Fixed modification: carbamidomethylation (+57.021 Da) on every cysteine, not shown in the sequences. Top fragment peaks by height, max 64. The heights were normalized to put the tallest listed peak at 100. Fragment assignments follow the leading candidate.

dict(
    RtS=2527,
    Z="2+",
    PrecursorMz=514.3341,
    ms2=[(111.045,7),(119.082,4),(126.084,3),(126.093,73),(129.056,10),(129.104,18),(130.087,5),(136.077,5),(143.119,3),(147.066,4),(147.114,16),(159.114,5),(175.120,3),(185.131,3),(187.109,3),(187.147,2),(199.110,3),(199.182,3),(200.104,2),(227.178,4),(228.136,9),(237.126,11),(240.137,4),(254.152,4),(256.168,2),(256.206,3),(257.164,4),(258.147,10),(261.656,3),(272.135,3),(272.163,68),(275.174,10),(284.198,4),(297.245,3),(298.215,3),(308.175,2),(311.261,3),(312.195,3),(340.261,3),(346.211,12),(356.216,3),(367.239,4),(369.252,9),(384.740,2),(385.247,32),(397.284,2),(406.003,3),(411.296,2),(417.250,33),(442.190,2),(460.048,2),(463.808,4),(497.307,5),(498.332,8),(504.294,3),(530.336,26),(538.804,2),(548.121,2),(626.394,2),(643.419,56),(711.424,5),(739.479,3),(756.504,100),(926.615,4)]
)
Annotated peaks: y1 (147.114) | y2 (275.174) | y3 (346.211) | y4 (417.250) | y5 (530.336) | y6 (643.419) | y7 (756.504) | b2 (272.163) | b3 (385.247) | b4 (498.332) | y1-H2O (129.104) | y1-NH3 (130.087) | y2-H2O (257.164) | y2-NH3 (258.147) | y6-NH3 (626.394) | y7-NH3 (739.479) | b2-H2O (254.152) | b3-H2O (367.239) | int. IA (185.131) | int. LL-CO (199.182) | int. AQ (200.104) | int. LL (227.178) | int. IAA (256.168) | int. LIA (298.215) | int. LLI (340.261) | int. LIAA (369.252)
Sequence: (ac)-TKLLIAAQK
Estimated confidence: likely, 80%
Also possible: TK(ac)LLIAAQK (long shot, 15%)
Localization is not certain.
Neutral mass: 1026.654 Da

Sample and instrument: Organism(s): Homo sapiens. Cleavage enzyme: trypsin. Fragmentation method: HCD.